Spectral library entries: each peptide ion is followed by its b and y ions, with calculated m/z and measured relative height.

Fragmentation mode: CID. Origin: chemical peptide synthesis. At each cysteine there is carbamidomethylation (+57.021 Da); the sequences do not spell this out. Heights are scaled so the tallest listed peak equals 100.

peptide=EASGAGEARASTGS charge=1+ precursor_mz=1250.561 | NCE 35
578.289 Th, 2 (y6)
649.326 Th, 76 (y7)
829.380 Th, 25 (b9)
835.390 Th, 4 (y9)
900.417 Th, 5 (b10)
906.428 Th, 9 (y10)
963.449 Th, 18 (y11)
987.449 Th, 2 (b11)
1050.481 Th, 22 (y12)
1088.497 Th, 4 (b12)
1121.518 Th, 100 (y13)
1145.518 Th, 28 (b13)

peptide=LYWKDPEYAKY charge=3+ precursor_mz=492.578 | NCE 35
277.155 Th, 9 (b2)
385.690 Th, 3 (y6(2+))
466.729 Th, 3 (b7(2+))
507.251 Th, 3 (y8(2+))
544.277 Th, 3 (y4)
591.329 Th, 1 (b4)
600.290 Th, 100 (y9(2+))
681.822 Th, 14 (y10(2+))
706.356 Th, 1 (b5)
770.372 Th, 2 (y6)

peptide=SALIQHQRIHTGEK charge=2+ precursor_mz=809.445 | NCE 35
272.160 Th, 8 (b3)
276.155 Th, 1 (y2)
333.177 Th, 9 (y3)
385.245 Th, 5 (b4)
434.225 Th, 24 (y4)
467.764 Th, 3 (b8(2+))
484.767 Th, 1 (y8(2+))
513.303 Th, 3 (b5)
553.297 Th, 13 (y9(2+))
571.283 Th, 20 (y5)
592.836 Th, 8 (b10(2+))
617.326 Th, 8 (y10(2+))
643.360 Th, 8 (b11(2+))
650.362 Th, 13 (b6)
671.871 Th, 14 (b12(2+))
673.868 Th, 14 (y11(2+))
684.367 Th, 12 (y6)
730.410 Th, 15 (y12(2+))
736.392 Th, 100 (b13(2+))
765.929 Th, 3 (y13(2+))
778.421 Th, 21 (b7)
840.469 Th, 17 (y7)
934.522 Th, 23 (b8)
968.527 Th, 20 (y8)
1047.606 Th, 40 (b9)
1105.586 Th, 32 (y9)
1184.665 Th, 40 (b10)
1233.645 Th, 15 (y10)
1285.712 Th, 3 (b11)
1346.729 Th, 3 (y11)

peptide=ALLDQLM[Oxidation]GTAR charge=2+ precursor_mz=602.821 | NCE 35
175.119 Th, 2 (y1)
185.128 Th, 6 (b2)
246.156 Th, 10 (y2)
298.213 Th, 11 (b3)
347.204 Th, 5 (y3)
396.705 Th, 3 (y7(2+))
404.225 Th, 40 (y4)
413.239 Th, 10 (b4)
454.219 Th, 4 (y8(2+))
510.761 Th, 100 (y9(2+))
541.298 Th, 11 (b5)
551.261 Th, 39 (y5)
567.303 Th, 5 (y10(2+))
654.382 Th, 16 (b6)
664.345 Th, 29 (y6)
792.403 Th, 23 (y7)
801.417 Th, 21 (b7)
858.439 Th, 3 (b8)
907.430 Th, 73 (y8)
959.487 Th, 8 (b9)
1020.514 Th, 22 (y9)
1030.524 Th, 6 (b10)

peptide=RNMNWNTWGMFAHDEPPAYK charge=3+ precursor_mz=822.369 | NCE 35
271.151 Th, 1 (b2)
288.163 Th, 2 (y5(2+))
310.176 Th, 4 (y2)
381.213 Th, 4 (y3)
402.192 Th, 4 (b3)
408.682 Th, 4 (b6(2+))
459.206 Th, 4 (b7(2+))
478.266 Th, 18 (y4)
514.246 Th, 6 (y9(2+))
516.235 Th, 4 (b4)
552.246 Th, 2 (b8(2+))
575.319 Th, 72 (y5)
580.756 Th, 6 (b9(2+))
587.780 Th, 7 (y10(2+))
646.277 Th, 5 (b10(2+))
653.300 Th, 6 (y11(2+))
681.811 Th, 7 (y12(2+))
702.314 Th, 15 (b5)
704.361 Th, 26 (y6)
719.811 Th, 13 (b11(2+))
755.329 Th, 16 (b12(2+))
774.851 Th, 16 (y13(2+))
816.357 Th, 2 (b6)
881.372 Th, 46 (b14(2+))
882.396 Th, 9 (y15(2+))
917.405 Th, 21 (b7)
945.894 Th, 100 (b15(2+))
956.447 Th, 31 (y8)
975.436 Th, 5 (y16(2+))
994.420 Th, 11 (b16(2+))
1027.484 Th, 20 (y9)
1032.457 Th, 5 (y17(2+))
1042.946 Th, 4 (b17(2+))
1078.465 Th, 29 (b18(2+))
1103.484 Th, 15 (b8)
1154.999 Th, 3 (y19(2+))
1160.505 Th, 48 (b9)
1174.553 Th, 13 (y10)
1291.546 Th, 17 (b10)
1305.593 Th, 4 (y11)
1362.615 Th, 8 (y12)
1438.614 Th, 4 (b11)
1509.651 Th, 10 (b12)
1548.694 Th, 3 (y13)
1890.780 Th, 2 (b15)

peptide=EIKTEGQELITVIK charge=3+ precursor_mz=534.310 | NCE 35
186.118 Th, 3 (b3(2+))
243.134 Th, 5 (b2)
260.197 Th, 8 (y2)
287.202 Th, 7 (y5(2+))
329.674 Th, 4 (b6(2+))
343.744 Th, 21 (y6(2+))
359.265 Th, 13 (y3)
371.229 Th, 2 (b3)
393.703 Th, 5 (b7(2+))
408.265 Th, 13 (y7(2+))
458.225 Th, 7 (b8(2+))
460.313 Th, 78 (y4)
472.277 Th, 9 (b4)
500.806 Th, 11 (y9(2+))
514.767 Th, 17 (b9(2+))
565.327 Th, 5 (y10(2+))
571.309 Th, 7 (b10(2+))
573.397 Th, 100 (y5)
601.319 Th, 7 (b5)
615.851 Th, 7 (y11(2+))
621.832 Th, 6 (b11(2+))
658.341 Th, 8 (b6)
671.367 Th, 11 (b12(2+))
679.898 Th, 28 (y12(2+))
686.481 Th, 67 (y6)
727.909 Th, 14 (b13(2+))
736.440 Th, 9 (y13(2+))
786.399 Th, 3 (b7)
815.524 Th, 47 (y7)
915.442 Th, 3 (b8)
1028.526 Th, 1 (b9)